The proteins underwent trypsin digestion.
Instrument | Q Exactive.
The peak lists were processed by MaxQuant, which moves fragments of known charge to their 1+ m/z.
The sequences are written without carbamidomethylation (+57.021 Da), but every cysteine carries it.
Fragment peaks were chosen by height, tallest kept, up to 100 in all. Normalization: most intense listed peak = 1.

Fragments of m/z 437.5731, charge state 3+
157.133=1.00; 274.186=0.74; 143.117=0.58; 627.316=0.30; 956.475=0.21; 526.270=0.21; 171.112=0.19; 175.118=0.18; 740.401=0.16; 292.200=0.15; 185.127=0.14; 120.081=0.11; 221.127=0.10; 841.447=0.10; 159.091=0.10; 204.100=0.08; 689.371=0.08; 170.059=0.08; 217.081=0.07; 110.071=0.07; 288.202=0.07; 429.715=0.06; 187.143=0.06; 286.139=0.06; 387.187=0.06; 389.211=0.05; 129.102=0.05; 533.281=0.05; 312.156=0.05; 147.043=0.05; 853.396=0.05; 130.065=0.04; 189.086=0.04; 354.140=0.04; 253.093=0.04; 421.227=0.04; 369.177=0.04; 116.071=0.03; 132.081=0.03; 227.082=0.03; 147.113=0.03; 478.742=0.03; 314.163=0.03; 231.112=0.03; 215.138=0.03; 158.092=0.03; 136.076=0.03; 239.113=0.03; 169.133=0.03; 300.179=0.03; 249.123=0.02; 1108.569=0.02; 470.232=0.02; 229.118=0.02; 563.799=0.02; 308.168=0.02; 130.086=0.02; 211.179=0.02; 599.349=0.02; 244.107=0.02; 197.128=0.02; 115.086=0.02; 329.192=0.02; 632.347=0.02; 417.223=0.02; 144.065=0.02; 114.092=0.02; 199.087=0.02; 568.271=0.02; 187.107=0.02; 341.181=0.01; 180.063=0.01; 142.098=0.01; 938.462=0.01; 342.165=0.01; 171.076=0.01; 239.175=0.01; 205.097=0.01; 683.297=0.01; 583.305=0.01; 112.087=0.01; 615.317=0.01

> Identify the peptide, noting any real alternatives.
AIGIDTLTHDVR
Conf.: very high, 99%

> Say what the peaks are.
{"110.071": "imm H", "112.087": "imm R-NH3", "143.117": "int. IG-CO", "157.133": "a2", "158.092": "y1-NH3", "171.112": "int. IG", "175.118": "y1", "185.127": "b2", "187.143": "int. TL-CO", "189.086": "int. DT-CO", "197.128": "int. TL-H2O", "215.138": "int. TL", "217.081": "int. DT", "229.118": "int. ID", "239.113": "int. TH", "253.093": "int. HD", "274.186": "y2", "286.139": "int. GID", "314.163": "y5++", "354.140": "int. THD", "387.187": "int. GIDT", "389.211": "y3", "421.227": "y7++", "470.232": "y8-NH3++", "478.742": "y8++", "526.270": "y4", "563.799": "y10++", "627.316": "y5", "740.401": "y6", "841.447": "y7", "938.462": "y8-H2O", "956.475": "y8", "1108.569": "y10-H2O"}

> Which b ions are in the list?
b2.

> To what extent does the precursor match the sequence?
The error is -1.2 ppm, given a calculated m/z of 437.5736.

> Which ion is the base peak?
m/z 157.133 is a2: the first 2 residues (AI), charge 1+, minus CO.

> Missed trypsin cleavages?
No.